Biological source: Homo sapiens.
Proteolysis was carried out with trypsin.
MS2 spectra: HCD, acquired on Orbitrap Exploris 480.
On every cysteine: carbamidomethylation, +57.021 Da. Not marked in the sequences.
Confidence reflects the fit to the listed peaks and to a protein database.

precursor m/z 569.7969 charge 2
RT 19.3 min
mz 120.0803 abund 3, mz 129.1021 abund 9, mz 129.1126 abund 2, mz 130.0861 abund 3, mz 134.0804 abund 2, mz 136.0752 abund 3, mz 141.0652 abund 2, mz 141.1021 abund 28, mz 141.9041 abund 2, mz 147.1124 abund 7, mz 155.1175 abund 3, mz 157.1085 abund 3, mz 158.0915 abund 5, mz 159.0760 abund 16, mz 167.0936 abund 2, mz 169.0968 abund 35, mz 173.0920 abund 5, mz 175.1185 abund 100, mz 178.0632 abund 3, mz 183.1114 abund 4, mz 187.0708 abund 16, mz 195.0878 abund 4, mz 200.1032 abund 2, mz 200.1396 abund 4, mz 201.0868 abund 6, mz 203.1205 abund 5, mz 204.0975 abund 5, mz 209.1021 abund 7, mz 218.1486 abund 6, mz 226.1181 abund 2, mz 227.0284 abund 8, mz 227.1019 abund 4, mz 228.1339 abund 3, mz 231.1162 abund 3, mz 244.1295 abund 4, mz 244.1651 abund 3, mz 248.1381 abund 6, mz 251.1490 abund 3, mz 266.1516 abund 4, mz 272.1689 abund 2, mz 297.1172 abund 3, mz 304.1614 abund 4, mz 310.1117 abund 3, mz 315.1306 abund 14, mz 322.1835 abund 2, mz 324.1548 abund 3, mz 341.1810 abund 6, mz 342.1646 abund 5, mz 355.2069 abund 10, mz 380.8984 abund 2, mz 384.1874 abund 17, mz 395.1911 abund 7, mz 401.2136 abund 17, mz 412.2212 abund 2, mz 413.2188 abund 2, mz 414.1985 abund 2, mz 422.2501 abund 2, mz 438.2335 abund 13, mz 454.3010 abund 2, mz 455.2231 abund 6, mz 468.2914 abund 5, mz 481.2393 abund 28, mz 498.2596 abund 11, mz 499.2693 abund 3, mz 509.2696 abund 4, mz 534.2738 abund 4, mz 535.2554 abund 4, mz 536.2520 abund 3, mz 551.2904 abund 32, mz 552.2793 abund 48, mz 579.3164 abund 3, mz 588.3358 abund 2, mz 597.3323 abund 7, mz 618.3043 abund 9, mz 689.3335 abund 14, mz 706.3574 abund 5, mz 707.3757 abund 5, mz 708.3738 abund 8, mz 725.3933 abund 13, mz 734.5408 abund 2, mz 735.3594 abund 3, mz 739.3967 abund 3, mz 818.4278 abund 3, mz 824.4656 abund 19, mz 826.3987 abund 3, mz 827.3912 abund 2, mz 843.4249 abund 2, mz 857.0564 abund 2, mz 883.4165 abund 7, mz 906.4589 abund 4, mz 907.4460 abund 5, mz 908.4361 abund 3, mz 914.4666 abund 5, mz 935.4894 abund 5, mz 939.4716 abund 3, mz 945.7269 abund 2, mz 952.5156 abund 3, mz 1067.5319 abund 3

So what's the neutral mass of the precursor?
The value is 1137.579 Da, the product of (m/z − 1.00728) and 2.

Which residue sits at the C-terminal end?
It is lysine (K).

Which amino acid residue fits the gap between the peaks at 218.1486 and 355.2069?
The match is histidine (H): gap 137.0583, residue mass 137.0589.

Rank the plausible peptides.
1. DAQVQELHAK	0.99

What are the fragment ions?
129.10 → y1-H2O
130.09 → y1-NH3
147.11 → y1
159.08 → a2
187.07 → b2
200.14 → y2-H2O
218.15 → y2
297.12 → b3-H2O
315.13 → b3
355.21 → y3
414.20 → b4
468.29 → y4
579.32 → y5-H2O
597.33 → y5
707.38 → y6-H2O
708.37 → y6-NH3
725.39 → y6
824.47 → y7
935.49 → y8-NH3
952.52 → y8

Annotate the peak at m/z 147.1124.
The peak at m/z 147.1124 is the ion y1, which here means the last residue (K), charge 1+.

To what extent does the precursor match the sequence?
The computed m/z is 569.7962; the error is therefore +1.2 ppm.